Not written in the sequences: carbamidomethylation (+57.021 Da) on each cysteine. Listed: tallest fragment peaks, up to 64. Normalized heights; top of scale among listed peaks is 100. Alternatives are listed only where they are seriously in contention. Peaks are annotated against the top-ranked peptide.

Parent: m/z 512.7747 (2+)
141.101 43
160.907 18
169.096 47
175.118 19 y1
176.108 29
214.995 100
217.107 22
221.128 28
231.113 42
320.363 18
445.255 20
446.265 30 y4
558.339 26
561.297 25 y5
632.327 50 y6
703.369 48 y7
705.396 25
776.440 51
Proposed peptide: (pyro)-QIPAADASLR (99%)
Modifications: cyclisation to pyroglutamate on the N-terminus
Molecular formula: C44H73N13O15
Intensity explained: 27%
Protein: D-3-phosphoglycerate dehydrogenase (serA, P9WNX3)
Position in protein: 116-125
Taxon: Mycobacterium tuberculosis
Order not fixed by the main ion series: Q1-P3, A7-L9

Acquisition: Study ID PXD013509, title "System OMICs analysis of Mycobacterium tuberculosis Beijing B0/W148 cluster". Derived from Mycobacterium tuberculosis. Sample details: material: cells; medium: Middlebrook 7H9 with OADC; extract: whole-cell lysate, in-gel trypsin digest. Protein digestion was performed with trypsin. MS used: Q Exactive.